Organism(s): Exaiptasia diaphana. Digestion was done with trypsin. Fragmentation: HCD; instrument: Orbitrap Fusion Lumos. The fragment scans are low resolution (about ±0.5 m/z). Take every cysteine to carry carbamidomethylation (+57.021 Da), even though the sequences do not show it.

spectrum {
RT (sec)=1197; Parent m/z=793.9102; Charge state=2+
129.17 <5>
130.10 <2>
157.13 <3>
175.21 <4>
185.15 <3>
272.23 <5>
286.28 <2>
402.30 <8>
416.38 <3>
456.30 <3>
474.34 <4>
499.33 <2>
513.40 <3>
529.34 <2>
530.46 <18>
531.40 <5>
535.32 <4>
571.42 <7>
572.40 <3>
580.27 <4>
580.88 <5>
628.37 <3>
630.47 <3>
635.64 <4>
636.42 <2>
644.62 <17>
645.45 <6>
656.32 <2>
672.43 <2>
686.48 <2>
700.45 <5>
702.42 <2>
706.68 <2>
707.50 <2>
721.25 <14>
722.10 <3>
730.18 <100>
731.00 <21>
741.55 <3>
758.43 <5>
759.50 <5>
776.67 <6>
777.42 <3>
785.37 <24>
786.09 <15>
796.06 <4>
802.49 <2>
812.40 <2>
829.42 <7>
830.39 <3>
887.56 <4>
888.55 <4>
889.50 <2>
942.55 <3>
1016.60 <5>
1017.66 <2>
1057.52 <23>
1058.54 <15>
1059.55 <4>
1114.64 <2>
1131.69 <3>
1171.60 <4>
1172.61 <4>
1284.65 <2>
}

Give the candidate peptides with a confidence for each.
LADRDEEIDNLRK, probability 99%

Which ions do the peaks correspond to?
129.17 = y1-18 | 157.13 = a2 | 185.15 = b2 | 272.23 = a3 | 286.28 = y2-17 | 416.38 = y3 | 456.30 = b4 | 513.40 = y4-17 | 530.46 = y4 | 531.40 = y4+i | 571.42 = b5 | 572.40 = b5+i | 628.37 = y5-17 | 644.62 = y10^2 | 645.45 = y5 | 672.43 = a6 | 700.45 = b6 | 721.25 = b12^2 | 741.55 = y6-17 | 758.43 = y6 | 812.40 = b7-17 | 829.42 = b7 | 830.39 = b7+i | 887.56 = y7 | 942.55 = b8 | 1016.60 = y8 | 1017.66 = y8+i | 1057.52 = b9 | 1058.54 = b9+i | 1114.64 = y9-17 | 1131.69 = y9 | 1171.60 = b10 | 1284.65 = b11

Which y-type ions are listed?
y3, y4, y5, y6, y7, y8, y9 and y10.

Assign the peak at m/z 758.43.
m/z 758.43 is labelled y6, which refers to the last 6 residues (IDNLRK), charge 1+.

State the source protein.
Myosin heavy chain (A0A913XA98), residues 1562 to 1574 (shared; other genes: 1).